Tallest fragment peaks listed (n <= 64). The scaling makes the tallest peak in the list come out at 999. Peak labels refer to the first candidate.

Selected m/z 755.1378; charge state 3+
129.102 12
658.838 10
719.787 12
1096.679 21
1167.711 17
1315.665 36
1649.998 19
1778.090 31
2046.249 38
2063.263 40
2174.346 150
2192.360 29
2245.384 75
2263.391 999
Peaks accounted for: 1096.679 (y11), 1649.998 (y16), 1778.090 (y17), 2192.360 (y21), 1167.711 (b11), 2046.249 (b20), 2174.346 (b21), 2263.391 (p)
Peptide call: AKSAKKVKTPQPKKAAKSPAKA
Assignment confidence: high, 90%
Chemical formula: C101H183N31O27; Error: +0.7 ppm; Bonds covered: 6 of 21; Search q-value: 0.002; Protein match: Histone H1.3 (H1-3, P16402); Location: 172-193; Precursor neutral mass: 2262.392 Da; Order not shown by the fragments: K2-K5, V7-Q11, P12-A20

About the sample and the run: Origin (species): Homo sapiens. Recorded for this sample: strain: Jurkat; material: cells; health: T-cell acute lymphoblastic leukemia; treatment: lysis with sodium deoxycholate; dose: 0.25% (w/v); extract: HLA class I immunoprecipitation (W6/32); fraction: pooled odd fractions. The experiment did not involve protease digestion of the sample. What were the spectra measured on? Orbitrap Fusion Lumos.